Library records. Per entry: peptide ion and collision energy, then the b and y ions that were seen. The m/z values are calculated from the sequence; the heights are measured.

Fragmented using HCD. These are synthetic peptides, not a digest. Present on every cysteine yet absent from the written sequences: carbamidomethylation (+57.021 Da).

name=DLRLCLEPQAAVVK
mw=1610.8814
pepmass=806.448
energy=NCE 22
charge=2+
# mz  rel_int  Annotation
147.113  88  y1
246.181  168  y2
345.250  50  y3
385.219  18  b3
416.287  34  y4
487.324  13  y5
498.303  9  b4
563.290  31  b9^2
598.808  159  b10^2
634.327  357  b11^2
658.334  14  b5
683.861  223  b12^2
692.392  22  y12^2
712.435  117  y7
733.395  91  b13^2
748.935  1000  y13^2
771.418  10  b6
900.461  113  b7
1125.572  20  b9
1196.609  10  b10
1227.677  13  y11
1267.646  48  b11
1366.715  105  b12
//

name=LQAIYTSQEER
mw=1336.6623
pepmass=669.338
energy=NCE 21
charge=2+
# mz  rel_int  Annotation
175.119  33  y1
242.150  953  b2
304.162  43  y2
313.187  725  b3
426.271  395  b4
433.204  46  y3
456.707  22  y7^2
513.249  7  y8^2
548.767  39  y9^2
561.263  54  y4
589.334  109  b5
612.796  121  y10^2
648.295  205  y5
690.382  53  b6
749.342  402  y6
777.414  11  b7
905.473  12  b8
912.406  987  y7
1025.490  355  y8
1034.515  16  b9
1096.527  1000  y9
1163.558  12  b10
1224.585  7  y10
//

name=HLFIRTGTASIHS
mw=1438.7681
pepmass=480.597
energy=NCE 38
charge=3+
# mz  rel_int  Annotation
106.050  140  y1
243.109  816  y2
251.150  1000  b2
334.206  34  b5^2
356.193  33  y3
398.219  134  b3
413.240  35  b7^2
443.225  17  y4
463.764  141  b8^2
499.283  308  b9^2
511.303  49  b4
521.786  20  y10^2
542.799  525  b10^2
595.320  57  y11^2
599.341  37  b11^2
651.862  32  y12^2
667.404  18  b5
672.331  14  y7
926.521  26  b8
997.558  54  b9
1084.590  206  b10
//

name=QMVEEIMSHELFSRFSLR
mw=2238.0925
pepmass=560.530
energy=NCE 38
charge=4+
# mz  rel_int  Annotation
175.119  464  y1
375.235  28  y3
431.235  242  y10^3
456.756  78  y7^2
460.246  125  y11^3
503.926  30  y12^3
513.298  398  y8^2
522.303  120  y4
541.621  91  y13^3
577.819  458  y9^2
584.635  30  y14^3
646.349  471  y10^2
689.865  1000  y11^2
755.385  907  y12^2
811.927  269  y13^2
876.448  136  y14^2
940.970  115  y15^2
//

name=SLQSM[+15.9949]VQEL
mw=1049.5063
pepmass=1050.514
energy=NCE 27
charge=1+
# mz  rel_int  Annotation
329.182  307  b3
389.203  165  y3
416.214  279  b4
488.271  134  y4
563.249  787  b5
635.307  188  y5
662.318  1000  b6
722.339  203  y6
790.376  424  b7
850.398  157  y7
919.419  476  b8
//

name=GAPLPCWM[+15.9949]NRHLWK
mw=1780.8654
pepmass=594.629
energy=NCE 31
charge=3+
# mz  rel_int  Annotation
129.066  53  b2
147.113  68  y1
226.119  66  b3
333.192  57  y2
339.203  8  b4
673.816  40  y9^2
722.342  1000  y10^2
778.884  67  y11^2
827.411  155  y12^2
//

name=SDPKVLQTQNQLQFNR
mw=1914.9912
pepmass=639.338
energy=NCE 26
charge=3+
# mz  rel_int  Annotation
175.119  93  y1
203.066  404  b2
282.648  42  y4^2
289.162  161  y2
300.119  7  b3
339.190  54  y5^2
384.716  71  b7^2
403.219  27  y6^2
428.214  29  b4
435.240  86  b8^2
436.230  560  y3
460.241  87  y7^2
499.269  57  b9^2
524.270  45  y8^2
527.282  135  b5
556.291  137  b10^2
564.289  1000  y4
574.794  91  y9^2
620.320  359  b11^2
640.366  244  b6
676.862  127  b12^2
677.373  944  y5
740.891  36  b13^2
768.425  245  b7
805.432  337  y6
808.947  10  y13^2
814.426  13  b14^2
857.473  378  y14^2
869.473  120  b8
919.474  686  y7
997.531  100  b9
1047.533  91  y8
1111.574  48  b10
1148.581  66  y9
1239.633  35  b11
//

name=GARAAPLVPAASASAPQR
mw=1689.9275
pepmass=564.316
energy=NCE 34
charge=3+
# mz  rel_int  Annotation
129.066  3  b2
175.119  51  y1
262.651  88  b6^2
285.167  15  b3
303.178  4  y2
319.193  32  b7^2
356.204  6  b4
368.727  58  b8^2
400.230  133  y3
417.253  41  b9^2
427.241  38  b5
452.772  20  b10^2
471.267  97  y4
478.251  307  y10^2
488.290  9  b11^2
524.294  7  b6
558.299  333  y5
629.337  202  y6
637.378  546  b7
716.369  391  y7
736.446  1000  b8
787.406  439  y8
858.443  254  y9
904.536  25  b10
955.496  419  y10
975.573  14  b11
//

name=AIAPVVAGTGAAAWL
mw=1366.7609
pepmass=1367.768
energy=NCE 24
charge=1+
# mz  rel_int  Annotation
256.166  7  b3
318.181  10  y2
353.218  5  b4
389.218  6  y3
452.287  27  b5
460.255  7  y4
551.355  139  b6
588.314  11  y6
622.392  158  b7
679.414  70  b8
689.362  52  y7
746.383  263  y8
780.461  211  b9
817.420  220  y9
837.483  136  b10
908.520  424  b11
916.489  123  y10
979.557  642  b12
1050.594  1000  b13
1112.610  347  y12
1183.647  158  y13
1236.674  699  b14
//